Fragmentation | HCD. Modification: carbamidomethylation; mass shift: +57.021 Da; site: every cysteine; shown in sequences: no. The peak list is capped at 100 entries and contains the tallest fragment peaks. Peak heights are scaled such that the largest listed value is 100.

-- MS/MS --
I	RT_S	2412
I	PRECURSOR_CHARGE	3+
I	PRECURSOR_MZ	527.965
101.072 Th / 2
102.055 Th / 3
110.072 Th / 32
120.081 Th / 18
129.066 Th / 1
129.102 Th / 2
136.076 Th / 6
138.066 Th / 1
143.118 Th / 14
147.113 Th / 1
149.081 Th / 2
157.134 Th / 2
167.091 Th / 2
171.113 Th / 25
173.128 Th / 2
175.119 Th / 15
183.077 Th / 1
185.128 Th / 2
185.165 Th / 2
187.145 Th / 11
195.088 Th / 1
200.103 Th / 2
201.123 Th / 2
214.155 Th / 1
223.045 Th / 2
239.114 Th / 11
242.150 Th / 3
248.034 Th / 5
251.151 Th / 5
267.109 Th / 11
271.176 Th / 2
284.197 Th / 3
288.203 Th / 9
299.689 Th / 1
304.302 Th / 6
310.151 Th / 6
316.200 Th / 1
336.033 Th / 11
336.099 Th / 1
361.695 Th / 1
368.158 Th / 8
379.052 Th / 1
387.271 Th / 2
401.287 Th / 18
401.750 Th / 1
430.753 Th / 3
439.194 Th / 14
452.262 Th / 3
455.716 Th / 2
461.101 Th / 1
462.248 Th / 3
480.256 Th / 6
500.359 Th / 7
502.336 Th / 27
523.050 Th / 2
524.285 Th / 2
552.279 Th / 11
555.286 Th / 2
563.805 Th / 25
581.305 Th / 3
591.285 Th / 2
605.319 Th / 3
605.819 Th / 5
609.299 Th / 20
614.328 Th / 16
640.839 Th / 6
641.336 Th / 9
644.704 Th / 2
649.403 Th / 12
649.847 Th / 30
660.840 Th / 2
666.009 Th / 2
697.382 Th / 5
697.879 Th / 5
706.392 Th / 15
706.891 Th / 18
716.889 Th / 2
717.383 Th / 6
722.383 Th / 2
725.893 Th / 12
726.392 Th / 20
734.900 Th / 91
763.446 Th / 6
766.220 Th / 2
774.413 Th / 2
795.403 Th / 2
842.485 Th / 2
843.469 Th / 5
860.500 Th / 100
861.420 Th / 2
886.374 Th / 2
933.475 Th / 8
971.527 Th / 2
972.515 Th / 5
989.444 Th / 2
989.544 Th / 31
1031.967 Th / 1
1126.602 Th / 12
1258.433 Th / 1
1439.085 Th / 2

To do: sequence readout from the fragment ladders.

Neutral mass 1580.873 Da (precursor m/z 527.965, 3+).

Series: y; read from: C-terminus; start: water plus a proton (19.018):
y1 175.119: +156.101 = R
y2 288.203: +113.084 = L/I
y3 401.287: +113.084 = L/I
y4 502.336: +101.049 = T
y5 649.403: +147.067 = F
y6 763.446: +114.043 = N
y7 860.500: +97.054 = P
y8 989.544: +129.044 = E
y9 1126.602: +137.058 = H
Intact peptide (MH+) less the final y ion: 455.28 = an unassigned stretch

Stepping through the b ions from the N-terminus, beginning from a proton (1.007):
b2 171.113: +170.106 = a gap, perhaps A + V, or G + L/I
b3 284.197: +113.084 = L/I
b? 722.383: +438.186 = an unassigned stretch
b? 933.475: +211.092 = a gap, perhaps N + P

b 284.197 plus y 1126.602 differs from the neutral mass plus two protons by 172.09 = a gap, perhaps A + T

Result: [gap 170.106]L[gap 172.09]HEPNFTLLR, incomplete where a mass is shown. L = Leu or Ile.

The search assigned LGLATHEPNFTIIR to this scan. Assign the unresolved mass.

170.106 Da is LG, whose residues add up to 170.106.
172.09 Da is AT, whose residues add up to 172.085.
The peptide's calculated mass is 1580.867 Da.

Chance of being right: 99%
Ions assigned: y7 860.500, y13++ 734.900, H immonium 110.072, y8 989.544, y11++ 649.847, y4 502.336, y9++ 563.805, b2 171.113, y13-NH3++ 726.392, y12++ isotope 706.891, y3 401.287, F immonium 120.081, y10++ 614.328, y12++ 706.392, y1 175.119, a2 143.118, int(ATHE) 439.194, y13-H2O++ 725.893, y9 1126.602, y5 649.403, int(HE) 267.109, int(TH) 239.114, y2 288.203, y11-NH3++ 641.336, b9 933.475, int(THE) 368.158, int(ATH) 310.151, y6 763.446, y11-H2O++ 640.839, y12-NH3++ 697.879, y10-NH3++ 605.819, y8-NH3 972.515, y7-NH3 843.469, y12-H2O++ 697.382, y10-H2O++ 605.319, y7++ 430.753, b3 284.197, int(GLA) 242.150, E immonium 102.055, b7 722.383, int(LA) 185.128, y2-NH3 271.176, y9-NH3++ 555.286, y7-H2O 842.485, y8-H2O 971.527, int(LA-CO) 157.134, b7++ 361.695, y5-H2O++ 316.200